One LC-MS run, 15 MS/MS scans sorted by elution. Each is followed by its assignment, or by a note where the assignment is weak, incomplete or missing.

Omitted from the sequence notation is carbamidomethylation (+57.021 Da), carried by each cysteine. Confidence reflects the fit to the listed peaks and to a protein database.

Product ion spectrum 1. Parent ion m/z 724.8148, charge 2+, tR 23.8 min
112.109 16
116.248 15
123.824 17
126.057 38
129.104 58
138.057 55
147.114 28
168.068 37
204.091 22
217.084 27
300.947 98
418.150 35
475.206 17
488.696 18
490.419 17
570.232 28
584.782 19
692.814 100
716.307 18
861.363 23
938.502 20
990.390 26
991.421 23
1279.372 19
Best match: SENKEYQEM[+15.9949]M[+15.9949]K (0.99)
Mods: oxidation on M9 and oxidation on M10 | Monoisotopic mass: 1447.5959 Da | Error: +13.2 ppm | Precursor neutral mass: 1447.615 Da
Identified fragments: 692.814 prec-CH4SO++ | 129.104 y1-H2O | 147.114 y1 | 570.232 y4 | 217.084 b2 | 990.390 y7 | 861.363 y6 | 991.421 b8-NH3 | 716.307 prec-NH3++

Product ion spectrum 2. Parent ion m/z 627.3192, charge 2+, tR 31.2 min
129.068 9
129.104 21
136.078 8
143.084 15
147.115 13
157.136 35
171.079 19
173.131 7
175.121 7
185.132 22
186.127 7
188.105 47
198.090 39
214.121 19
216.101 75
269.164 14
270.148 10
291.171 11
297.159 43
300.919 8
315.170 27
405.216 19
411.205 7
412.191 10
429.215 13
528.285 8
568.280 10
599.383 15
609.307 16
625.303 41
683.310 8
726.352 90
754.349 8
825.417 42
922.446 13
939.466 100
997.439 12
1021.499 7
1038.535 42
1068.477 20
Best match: NTVNVTGYNSGK (0.99)
Mods: none | Monoisotopic mass: 1252.6048 Da | Error: +15.2 ppm | Precursor neutral mass: 1252.624 Da
Identified fragments: 939.466 y9 | 726.352 y7 | 216.101 b2 | 188.105 a2 | 297.159 b3-H2O | 825.417 y8 | 1038.535 y10 | 625.303 y6 | 198.090 b2-H2O | 315.170 b3 | 129.104 y1-H2O | 405.216 y4 | 214.121 int(VN) | 429.215 b4 | 922.446 y9-NH3 | 147.115 y1 | 291.171 y3 | 568.280 y5 | 412.191 b4-NH3 | 136.078 imm(Y) | 528.285 b5 | 411.205 b4-H2O | 186.127 y2-H2O

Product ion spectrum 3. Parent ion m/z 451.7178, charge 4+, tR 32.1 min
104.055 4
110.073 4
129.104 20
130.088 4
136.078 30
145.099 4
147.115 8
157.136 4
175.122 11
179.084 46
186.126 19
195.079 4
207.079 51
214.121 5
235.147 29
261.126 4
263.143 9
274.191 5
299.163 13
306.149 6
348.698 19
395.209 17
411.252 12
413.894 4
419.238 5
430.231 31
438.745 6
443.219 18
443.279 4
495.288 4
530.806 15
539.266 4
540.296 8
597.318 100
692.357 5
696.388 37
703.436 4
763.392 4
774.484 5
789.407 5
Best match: QEPMTSHTLKEDMEK (0.60)
Precursor neutral mass: 1802.842 Da
Identified fragments: 147.115 y1 | 110.073 imm(H) | 130.088 y1-NH3 | 104.055 imm(M)

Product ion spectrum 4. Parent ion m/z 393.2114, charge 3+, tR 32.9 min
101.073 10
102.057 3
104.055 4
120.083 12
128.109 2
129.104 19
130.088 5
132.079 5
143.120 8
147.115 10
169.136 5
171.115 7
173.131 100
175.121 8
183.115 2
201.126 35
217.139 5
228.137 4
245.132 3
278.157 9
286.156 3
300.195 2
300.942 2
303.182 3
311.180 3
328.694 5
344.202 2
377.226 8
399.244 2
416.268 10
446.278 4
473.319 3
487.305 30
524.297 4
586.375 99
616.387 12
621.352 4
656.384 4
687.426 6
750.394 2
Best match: NQGKEPFVMK (0.90)
Mods: none | Monoisotopic mass: 1176.5961 Da | Error: +13.8 ppm | Precursor neutral mass: 1176.612 Da
Identified fragments: 129.104 y1-H2O | 120.083 imm(F) | 147.115 y1 | 101.073 imm(Q) | 278.157 y2 | 377.226 y3 | 130.088 y1-NH3 | 104.055 imm(M) | 621.352 y5 | 524.297 y4 | 102.057 imm(E) | 311.180 y5++ | 750.394 y6
Likely co-fragmented peptide: TVVALQR (2+), giving 175.121 y1 | 201.126 b2 | 300.195 b3 | 303.182 y2 | 416.268 y3 | 487.305 y4 | 586.375 y5

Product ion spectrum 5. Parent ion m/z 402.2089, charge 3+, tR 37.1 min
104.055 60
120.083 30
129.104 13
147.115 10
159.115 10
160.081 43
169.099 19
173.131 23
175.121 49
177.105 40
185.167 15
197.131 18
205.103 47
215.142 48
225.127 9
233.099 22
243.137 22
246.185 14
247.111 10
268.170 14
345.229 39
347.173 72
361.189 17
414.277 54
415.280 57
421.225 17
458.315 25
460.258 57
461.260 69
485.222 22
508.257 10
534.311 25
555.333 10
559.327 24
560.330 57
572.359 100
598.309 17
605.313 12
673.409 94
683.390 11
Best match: EKNIDPFGER (0.90)
Mods: none | Monoisotopic mass: 1203.5884 Da | Error: +13.6 ppm | Precursor neutral mass: 1203.605 Da
Identified fragments: 175.121 y1 | 120.083 imm(F) | 361.189 y3 | 605.313 y5 | 508.257 y4
Likely co-fragmented peptide: MTNLGIR (2+), giving 233.099 b2 | 345.229 y3 | 458.315 y4 | 572.359 y5 | 673.409 y6

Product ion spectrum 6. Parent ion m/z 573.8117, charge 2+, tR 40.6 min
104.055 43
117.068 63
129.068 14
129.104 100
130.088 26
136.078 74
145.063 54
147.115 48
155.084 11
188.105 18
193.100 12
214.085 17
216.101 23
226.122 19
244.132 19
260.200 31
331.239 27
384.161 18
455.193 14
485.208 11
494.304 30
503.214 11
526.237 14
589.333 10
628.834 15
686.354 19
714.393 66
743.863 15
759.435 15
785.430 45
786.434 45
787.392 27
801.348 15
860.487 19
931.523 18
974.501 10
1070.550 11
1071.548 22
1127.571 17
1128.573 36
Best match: NTATGILEEAK (0.90)
Mods: none | Monoisotopic mass: 1145.5928 Da | Error: +14.0 ppm | Precursor neutral mass: 1145.609 Da
Identified fragments: 129.104 y1-H2O | 147.115 y1 | 130.088 y1-NH3 | 216.101 b2 | 860.487 y8 | 931.523 y9 | 188.105 a2 | 759.435 y7 | 589.333 y5
Likely co-fragmented peptide: GSSDDKGPGMAGYYALK (3+), giving 145.063 b2 | 260.200 y2 | 331.239 y3 | 494.304 y4 | 714.393 y6 | 785.430 y7 | 801.348 b9 | 1070.550 y10 | 1127.571 y11

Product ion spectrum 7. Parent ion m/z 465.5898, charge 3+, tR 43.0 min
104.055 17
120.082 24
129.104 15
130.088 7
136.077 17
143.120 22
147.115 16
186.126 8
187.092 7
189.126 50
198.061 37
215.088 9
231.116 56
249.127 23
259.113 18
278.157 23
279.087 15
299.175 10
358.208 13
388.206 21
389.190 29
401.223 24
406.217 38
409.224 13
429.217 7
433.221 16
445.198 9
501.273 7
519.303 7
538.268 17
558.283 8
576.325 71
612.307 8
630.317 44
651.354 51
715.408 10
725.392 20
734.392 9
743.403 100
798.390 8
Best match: YGQMELVGKLEK (0.60)
Precursor neutral mass: 1393.748 Da
Identified fragments: 104.055 imm(M) | 136.077 imm(Y) | 147.115 y1 | 130.088 y1-NH3

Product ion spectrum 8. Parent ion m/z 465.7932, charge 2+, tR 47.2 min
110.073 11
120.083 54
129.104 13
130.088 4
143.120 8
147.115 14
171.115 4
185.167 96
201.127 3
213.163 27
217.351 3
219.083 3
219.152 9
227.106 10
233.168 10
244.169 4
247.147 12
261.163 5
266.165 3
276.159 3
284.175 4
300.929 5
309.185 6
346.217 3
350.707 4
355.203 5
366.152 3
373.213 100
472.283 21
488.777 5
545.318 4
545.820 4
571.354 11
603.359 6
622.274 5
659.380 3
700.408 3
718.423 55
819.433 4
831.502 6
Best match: VIFVVPEK (0.95)
Mods: none | Monoisotopic mass: 929.5586 Da | Error: +14.2 ppm | Precursor neutral mass: 929.572 Da
Identified fragments: 373.213 y3 | 185.167 a2 | 718.423 y6 | 120.083 imm(F) | 213.163 b2 | 472.283 y4 | 147.115 y1 | 129.104 y1-H2O | 247.147 int(FV) | 571.354 y5 | 227.106 int(PE) | 233.168 int(IF-CO) | 219.152 int(FV-CO) | 831.502 y7 | 261.163 int(IF) | 355.203 y3-H2O | 130.088 y1-NH3 | 350.707 y6-H2O++ | 346.217 int(FVV) | 276.159 y2 | 700.408 y6-H2O

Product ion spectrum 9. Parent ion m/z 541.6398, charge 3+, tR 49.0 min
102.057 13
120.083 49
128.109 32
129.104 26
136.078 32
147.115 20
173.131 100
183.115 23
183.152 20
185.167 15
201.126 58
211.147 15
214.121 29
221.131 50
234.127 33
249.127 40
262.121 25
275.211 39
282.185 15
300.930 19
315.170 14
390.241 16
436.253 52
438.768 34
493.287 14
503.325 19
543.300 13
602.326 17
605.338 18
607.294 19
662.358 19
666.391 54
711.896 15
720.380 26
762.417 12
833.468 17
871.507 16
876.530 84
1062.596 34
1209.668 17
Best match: VTVNFGEPIYLDKK (0.99)
Mods: none | Monoisotopic mass: 1621.8716 Da | Error: +16.0 ppm | Precursor neutral mass: 1621.898 Da
Identified fragments: 173.131 a2 | 876.530 y7 | 201.126 b2 | 666.391 y5 | 120.083 imm(F) | 275.211 y2 | 438.768 y7++ | 1062.596 y9 | 234.127 int(NF-CO) | 136.078 imm(Y) | 214.121 int(VN) | 129.104 y1-H2O | 262.121 int(NF) | 183.115 b2-H2O | 183.152 int(PI-CO) | 147.115 y1 | 503.325 y4 | 662.358 y11++ | 605.338 y10++ | 602.326 int(PIYLD) | 1209.668 y10 | 390.241 y3 | 211.147 int(PI) | 282.185 b3-H2O | 711.896 y12++ | 315.170 int(TVN) | 102.057 imm(E) | 543.300 b5-H2O | 762.417 y13++

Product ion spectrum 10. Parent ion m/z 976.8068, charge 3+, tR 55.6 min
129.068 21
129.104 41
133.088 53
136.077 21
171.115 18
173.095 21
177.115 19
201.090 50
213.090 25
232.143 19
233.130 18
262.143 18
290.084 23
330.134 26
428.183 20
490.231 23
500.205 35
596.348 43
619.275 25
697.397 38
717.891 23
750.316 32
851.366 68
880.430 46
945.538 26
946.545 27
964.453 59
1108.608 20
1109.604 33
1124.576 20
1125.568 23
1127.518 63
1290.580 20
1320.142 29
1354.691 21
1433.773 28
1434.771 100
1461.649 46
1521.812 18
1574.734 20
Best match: DGKPVVTPSQDMVLGNYYLTMEEEGR (0.99)
Mods: none | Monoisotopic mass: 2927.3681 Da | Error: +10.4 ppm | Precursor neutral mass: 2927.399 Da
Identified fragments: 851.366 y7 | 1127.518 y9 | 964.453 y8 | 1461.649 y12 | 596.348 b6 | 697.397 b7 | 750.316 y6 | 619.275 y5 | 490.231 y4 | 136.077 imm(Y) | 1354.691 b13 | 428.183 int(PSQD) | 1290.580 y10 | 1124.576 b11 | 1574.734 y13 | 232.143 y2 | 171.115 int(LG)
Likely co-fragmented peptide: AEETSPDLYASVDLVVDK (2+), giving 201.090 b2 | 262.143 y2 | 330.134 b3 | 945.538 y9 | 1108.608 y10 | 1433.773 y13

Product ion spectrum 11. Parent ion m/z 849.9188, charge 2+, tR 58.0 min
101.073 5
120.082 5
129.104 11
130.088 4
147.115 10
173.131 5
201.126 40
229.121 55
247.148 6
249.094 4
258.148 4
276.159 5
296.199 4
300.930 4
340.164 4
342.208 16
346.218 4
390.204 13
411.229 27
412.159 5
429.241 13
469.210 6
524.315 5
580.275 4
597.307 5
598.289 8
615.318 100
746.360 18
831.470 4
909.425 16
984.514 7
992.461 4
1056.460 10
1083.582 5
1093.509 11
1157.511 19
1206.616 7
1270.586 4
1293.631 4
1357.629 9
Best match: DLLSLTM[+15.9949]YMPQNEK (0.99)
Mods: oxidation on M7 | Monoisotopic mass: 1697.8004 Da | Error: +13.3 ppm | Precursor neutral mass: 1697.823 Da
Identified fragments: 615.318 y5 | 229.121 b2 | 201.126 a2 | 411.229 b4-H2O | 1157.511 y9 | 746.360 y6 | 342.208 b3 | 909.425 y7 | 390.204 y3 | 429.241 b4 | 129.104 y1-H2O | 1093.509 y9-CH4SO | 1056.460 y8 | 147.115 y1 | 1357.629 y11 | 598.289 y5-NH3 | 469.210 int(PQNE) | 524.315 b5-H2O | 276.159 y2 | 412.159 int(TM[+15.9949]Y) | 101.073 imm(Q) | 597.307 y5-H2O | 1293.631 y11-CH4SO | 340.164 int(PQN) | 992.461 y8-CH4SO | 1270.586 y10 | 249.094 int(TM[+15.9949]) | 130.088 y1-NH3 | 258.148 y2-H2O

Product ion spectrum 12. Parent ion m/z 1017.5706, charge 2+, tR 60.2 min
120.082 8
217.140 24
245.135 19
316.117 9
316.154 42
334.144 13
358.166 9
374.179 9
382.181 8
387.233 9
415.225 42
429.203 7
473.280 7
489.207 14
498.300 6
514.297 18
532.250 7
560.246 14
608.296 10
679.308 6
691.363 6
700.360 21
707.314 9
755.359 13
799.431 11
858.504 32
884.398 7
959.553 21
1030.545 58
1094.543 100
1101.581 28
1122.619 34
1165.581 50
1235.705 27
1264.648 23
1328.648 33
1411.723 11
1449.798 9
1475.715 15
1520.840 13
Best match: SDLVVADVIYTPSETALLK (0.99)
Mods: none | Monoisotopic mass: 2033.0932 Da | Error: +16.4 ppm | Precursor neutral mass: 2033.127 Da
Identified fragments: 316.154 b3 | 415.225 b4 | 1122.619 y10 | 858.504 y8 | 1235.705 y11 | 959.553 y9 | 700.360 b7 | 514.297 b5 | 1520.840 y14 | 799.431 b8 | 1449.798 y13

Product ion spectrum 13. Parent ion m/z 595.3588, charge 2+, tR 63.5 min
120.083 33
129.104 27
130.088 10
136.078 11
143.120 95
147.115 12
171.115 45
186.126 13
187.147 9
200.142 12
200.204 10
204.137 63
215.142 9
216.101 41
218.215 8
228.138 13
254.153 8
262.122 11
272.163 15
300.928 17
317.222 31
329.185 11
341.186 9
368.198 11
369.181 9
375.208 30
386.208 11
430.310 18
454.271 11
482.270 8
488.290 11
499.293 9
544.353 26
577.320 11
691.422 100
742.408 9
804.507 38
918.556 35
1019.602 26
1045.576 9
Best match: GLTNIFNLLGK (0.99)
Mods: none | Monoisotopic mass: 1188.6867 Da | Error: +13.8 ppm | Precursor neutral mass: 1188.703 Da
Identified fragments: 691.422 y6 | 143.120 a2 | 204.137 y2 | 171.115 b2 | 216.101 int(TN) | 804.507 y7 | 918.556 y8 | 120.083 imm(F) | 317.222 y3 | 375.208 int(NIF) | 129.104 y1-H2O | 1019.602 y9 | 544.353 y5 | 430.310 y4 | 272.163 b3 | 186.126 y2-H2O | 228.138 int(NI) | 147.115 y1 | 200.142 int(NI-CO) | 488.290 int(IFNL) | 368.198 b4-H2O | 386.208 b4 | 329.185 int(LTN) | 262.122 int(FN) | 130.088 y1-NH3 | 499.293 b5 | 187.147 int(LT-CO) | 215.142 int(LT) | 369.181 b4-NH3 | 482.270 b5-NH3 | 254.153 b3-H2O

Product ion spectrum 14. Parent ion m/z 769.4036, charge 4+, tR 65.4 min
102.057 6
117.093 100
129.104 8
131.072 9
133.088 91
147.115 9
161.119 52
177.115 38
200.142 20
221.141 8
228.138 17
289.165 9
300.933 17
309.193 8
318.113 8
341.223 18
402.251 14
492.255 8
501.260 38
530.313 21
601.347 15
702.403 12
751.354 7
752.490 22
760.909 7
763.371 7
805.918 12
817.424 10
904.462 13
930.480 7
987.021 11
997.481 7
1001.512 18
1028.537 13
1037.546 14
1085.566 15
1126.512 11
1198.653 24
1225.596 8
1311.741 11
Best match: LPNPSMIDEEVIVVAHDLTPSDTAQLNR (0.90)
Mods: none | Monoisotopic mass: 3073.5390 Da | Error: +15.0 ppm | Precursor neutral mass: 3073.585 Da
Identified fragments: 501.260 y9++ | 530.313 y4 | 1001.512 y9 | 601.347 y5 | 1037.546 b19++ | 402.251 y3 | 904.462 y8 | 1028.537 b19-H2O++ | 702.403 y6 | 1126.512 b10 | 987.021 b18++ | 817.424 y7 | 289.165 y2 | 492.255 b5-NH3 | 1225.596 b11 | 930.480 b17++ | 997.481 b9 | 102.057 imm(E)
Likely co-fragmented peptide: NLLLDEYFIGITK (2+), giving 147.115 y1 | 228.138 b2 | 341.223 b3 | 1085.566 y9 | 1198.653 y10 | 1311.741 y11

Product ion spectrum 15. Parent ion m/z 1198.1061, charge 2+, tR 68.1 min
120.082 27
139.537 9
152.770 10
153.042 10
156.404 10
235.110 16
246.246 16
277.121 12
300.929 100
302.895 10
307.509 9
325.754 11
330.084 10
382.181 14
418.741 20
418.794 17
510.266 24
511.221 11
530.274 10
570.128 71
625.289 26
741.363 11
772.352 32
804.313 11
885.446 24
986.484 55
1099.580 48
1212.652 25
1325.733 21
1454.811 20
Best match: YAFETSNQELLLTLFDAYEK (0.99)
Mods: none | Monoisotopic mass: 2394.1631 Da | Error: +14.4 ppm | Precursor neutral mass: 2394.198 Da
Identified fragments: 986.484 y8 | 1099.580 y9 | 772.352 y6 | 120.082 imm(F) | 625.289 y5 | 1212.652 y10 | 885.446 y7 | 510.266 y4 | 1325.733 y11 | 1454.811 y12 | 235.110 b2 | 382.181 b3 | 277.121 int(FE) | 511.221 b4

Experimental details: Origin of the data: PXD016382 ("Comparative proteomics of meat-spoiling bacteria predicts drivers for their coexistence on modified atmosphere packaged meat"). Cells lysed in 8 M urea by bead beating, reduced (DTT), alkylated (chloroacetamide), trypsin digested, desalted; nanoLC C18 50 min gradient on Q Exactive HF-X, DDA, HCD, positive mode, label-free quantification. Experimental condition: material: bacterial cells; medium: meat simulation medium; time: exponential growth phase. Protease used: trypsin. The spectra come from Q Exactive HF-X, and fragmentation was by HCD.